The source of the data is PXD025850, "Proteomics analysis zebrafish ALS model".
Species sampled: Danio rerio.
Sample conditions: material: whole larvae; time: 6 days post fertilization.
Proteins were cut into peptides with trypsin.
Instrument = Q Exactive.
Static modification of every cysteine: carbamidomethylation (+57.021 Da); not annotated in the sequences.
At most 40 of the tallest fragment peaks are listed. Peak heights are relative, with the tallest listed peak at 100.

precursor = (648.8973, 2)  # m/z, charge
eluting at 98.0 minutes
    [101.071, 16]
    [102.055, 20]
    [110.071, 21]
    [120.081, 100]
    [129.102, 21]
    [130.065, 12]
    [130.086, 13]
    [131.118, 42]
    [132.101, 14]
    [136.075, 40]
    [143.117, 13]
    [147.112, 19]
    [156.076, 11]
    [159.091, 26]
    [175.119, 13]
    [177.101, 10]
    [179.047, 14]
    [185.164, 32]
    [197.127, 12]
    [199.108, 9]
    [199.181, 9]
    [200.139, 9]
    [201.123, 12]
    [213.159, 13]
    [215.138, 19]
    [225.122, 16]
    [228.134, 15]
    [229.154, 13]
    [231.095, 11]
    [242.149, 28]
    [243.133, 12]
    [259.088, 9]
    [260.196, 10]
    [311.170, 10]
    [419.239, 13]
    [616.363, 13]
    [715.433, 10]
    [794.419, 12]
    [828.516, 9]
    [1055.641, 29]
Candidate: LQGGLLVDQIIK
P(correct): 0.99
Also possible: n/a
Formula: C59H105N15O17
Calculated monoisotopic mass: 1295.7813 Da
Mass error: -1.0 ppm
Matched intensity: 27%
Protein: Lysosomal acid phosphatase (acp2, Q5CZP5)
Position in protein: 245-256
Organism: Danio rerio
Identified fragments:
147.112: y1 +K
260.196: y2 +I
616.363: y5 +DQI
715.433: y6 +V
828.516: y7 +L
1055.641: y10 +GGL
242.149: b2 +LQ
129.102: y1-H2O
130.086: y1-NH3
225.122: b2-NH3
228.134: int(GGL)
101.071: Q immonium